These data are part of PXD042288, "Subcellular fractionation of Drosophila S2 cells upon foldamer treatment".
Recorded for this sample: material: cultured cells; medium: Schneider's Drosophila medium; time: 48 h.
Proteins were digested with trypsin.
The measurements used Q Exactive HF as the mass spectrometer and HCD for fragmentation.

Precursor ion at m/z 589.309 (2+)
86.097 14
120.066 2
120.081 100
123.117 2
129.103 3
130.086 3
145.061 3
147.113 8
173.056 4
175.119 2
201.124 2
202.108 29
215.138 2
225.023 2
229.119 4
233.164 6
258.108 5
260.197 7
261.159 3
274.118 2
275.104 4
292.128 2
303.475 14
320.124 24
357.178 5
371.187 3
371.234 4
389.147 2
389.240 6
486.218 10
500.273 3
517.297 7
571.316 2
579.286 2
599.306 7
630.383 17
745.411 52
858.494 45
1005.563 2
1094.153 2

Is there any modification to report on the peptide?
No modifications to list.

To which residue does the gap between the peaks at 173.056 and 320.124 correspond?
A difference of 147.068 is observed; it matches phenylalanine (F), residue mass 147.068.

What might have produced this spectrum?
DGFLDLQELK (confident, 99%)

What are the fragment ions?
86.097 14 L/I immonium
120.066 2 unknown
120.081 100 F immonium
123.117 2 unknown
129.103 3 y1-H2O
130.086 3 y1-NH3
145.061 3 a2
147.113 8 y1
173.056 4 b2
175.119 2 unknown
201.124 2 int(LD-CO)
202.108 29 unknown
215.138 2 unknown
225.023 2 unknown
229.119 4 int(LD)
233.164 6 int(FL-CO)
258.108 5 int(QE)
260.197 7 y2
261.159 3 int(FL)
274.118 2 unknown
275.104 4 unknown
292.128 2 a3
303.475 14 unknown
320.124 24 b3
357.178 5 int(DLQ)
371.187 3 unknown
371.234 4 unknown
389.147 2 unknown
389.240 6 y3
486.218 10 int(DLQE)
500.273 3 y4-NH3
517.297 7 y4
571.316 2 unknown
579.286 2 unknown
599.306 7 unknown
630.383 17 y5
745.411 52 y6
858.494 45 y7
1005.563 2 y8
1094.153 2 unknown